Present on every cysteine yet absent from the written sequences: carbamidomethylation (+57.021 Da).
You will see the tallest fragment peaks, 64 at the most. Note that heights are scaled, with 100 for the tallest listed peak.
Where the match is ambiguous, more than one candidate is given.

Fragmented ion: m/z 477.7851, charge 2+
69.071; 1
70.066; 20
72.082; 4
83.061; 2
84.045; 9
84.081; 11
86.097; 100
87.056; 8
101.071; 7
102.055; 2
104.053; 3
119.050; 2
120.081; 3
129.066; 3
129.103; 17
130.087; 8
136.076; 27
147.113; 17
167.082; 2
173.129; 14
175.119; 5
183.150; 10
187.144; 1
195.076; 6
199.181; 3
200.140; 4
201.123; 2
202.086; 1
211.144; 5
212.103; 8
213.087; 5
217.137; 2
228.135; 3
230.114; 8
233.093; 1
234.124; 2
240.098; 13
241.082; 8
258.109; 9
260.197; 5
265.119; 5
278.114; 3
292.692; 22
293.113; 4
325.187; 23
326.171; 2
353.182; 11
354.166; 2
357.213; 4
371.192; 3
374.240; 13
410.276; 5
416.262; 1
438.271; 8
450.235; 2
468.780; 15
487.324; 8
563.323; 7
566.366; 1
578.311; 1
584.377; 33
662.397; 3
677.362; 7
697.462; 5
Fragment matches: 147.113 = y1 +K; 260.197 = y2 +I; 374.240 = y3 +N; 487.324 = y4 +I; 584.377 = y5 +P; 292.692 = y5 2+; 697.462 = y6 +L; 258.109 = b2 +QE; 371.192 = b3 +L; 129.103 = y1-H2O; 130.087 = y1-NH3; 357.213 = y3-NH3; 240.098 = b2-H2O; 241.082 = b2-NH3; 353.182 = b3-H2O; 354.166 = b3-NH3; 450.235 = b4-H2O; 563.323 = b5-H2O; 677.362 = b6-H2O; 101.071 = a1; 230.114 = a2; 468.780 = parent-H2O 2+; 183.150 = int LP-CO; 200.140 = int IN-CO; 211.144 = int LP; 228.135 = int IN; 325.187 = int PIN; 438.271 = int LPIN; 70.066 = imm(P); 84.045 = imm(E-H2O); 84.081 = imm(K-NH3); 86.097 = imm(L/I); 87.056 = imm(N); 102.055 = imm(E)
Assignment: QELPINIK
How sure: 99%
Not ruled out: none found
Modifications: none | Monoisotopic mass: 953.5546 Da | Precursor mass error: +1.1 ppm | Share of listed intensity explained: 78% | Cleavages seen: 6 of 7 | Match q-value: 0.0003 | Source protein: Cytosolic non-specific dipeptidase (cndp2, A0A8C4GQR2) | Position in protein: 172-179 | Order taken from the database: Q1-E2

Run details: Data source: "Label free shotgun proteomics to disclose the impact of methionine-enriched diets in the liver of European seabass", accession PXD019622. Biological source: Dicentrarchus labrax. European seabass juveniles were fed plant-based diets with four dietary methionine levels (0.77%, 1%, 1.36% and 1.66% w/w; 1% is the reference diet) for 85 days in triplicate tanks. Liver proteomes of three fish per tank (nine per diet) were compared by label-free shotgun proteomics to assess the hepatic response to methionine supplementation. Experimental condition: material: liver; time: 85 days of feeding. Proteins were subjected to digestion with trypsin. Source instrument: Q Exactive.